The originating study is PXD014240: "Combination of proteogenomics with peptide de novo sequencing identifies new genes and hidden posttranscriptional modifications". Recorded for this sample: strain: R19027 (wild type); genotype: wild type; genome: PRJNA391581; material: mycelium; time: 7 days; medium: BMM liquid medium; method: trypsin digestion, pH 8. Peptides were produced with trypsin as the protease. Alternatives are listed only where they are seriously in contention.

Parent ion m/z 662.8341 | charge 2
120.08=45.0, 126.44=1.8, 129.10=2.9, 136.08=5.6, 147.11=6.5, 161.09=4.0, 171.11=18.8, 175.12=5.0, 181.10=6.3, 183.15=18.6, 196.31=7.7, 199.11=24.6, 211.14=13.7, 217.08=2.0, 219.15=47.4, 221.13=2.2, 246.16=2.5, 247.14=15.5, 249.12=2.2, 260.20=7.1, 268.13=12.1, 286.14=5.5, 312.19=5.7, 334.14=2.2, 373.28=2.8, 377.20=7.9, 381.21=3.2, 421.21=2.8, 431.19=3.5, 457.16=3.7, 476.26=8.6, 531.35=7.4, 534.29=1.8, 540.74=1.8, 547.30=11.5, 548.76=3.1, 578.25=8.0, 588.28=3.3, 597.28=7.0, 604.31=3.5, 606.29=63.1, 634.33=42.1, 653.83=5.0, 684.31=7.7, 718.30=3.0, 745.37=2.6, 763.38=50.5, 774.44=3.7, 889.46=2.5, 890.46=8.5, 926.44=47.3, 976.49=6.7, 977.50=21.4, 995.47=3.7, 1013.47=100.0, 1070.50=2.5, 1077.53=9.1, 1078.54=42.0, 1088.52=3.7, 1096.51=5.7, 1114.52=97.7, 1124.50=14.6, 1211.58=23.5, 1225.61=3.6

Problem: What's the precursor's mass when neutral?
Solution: 1323.654 Da, which is the difference m/z − 1.00728 multiplied by 2.

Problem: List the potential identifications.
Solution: IPTSYESAVMAR (0.99)

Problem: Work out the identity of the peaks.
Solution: 136.08 immonium Y; 171.11 int(AV); 175.12 y1; 181.10 int(PT-H2O); 183.15 a2; 199.11 int(PT); 211.14 b2; 217.08 int(ES); 246.16 y2; 268.13 int(PTS-H2O); 286.14 int(PTS); 312.19 b3; 377.20 y3; 381.21 b4-H2O; 476.26 y4; 547.30 y5; 548.76 y10-H2O++; 578.25 int(PTSYE); 597.28 y11-H2O++; 606.29 y11++; 634.33 y6; 745.37 y7-H2O; 763.38 y7; 926.44 y8; 995.47 y9-H2O; 1013.47 y9; 1096.51 y10-H2O; 1114.52 y10; 1211.58 y11
Probable co-eluting peptide: VFTSDNESAILK [z=2] - 147.11 y1; 247.14 b2; 260.20 y2; 373.28 y3; 531.35 y5; 774.44 y7; 889.46 y8; 976.49 y9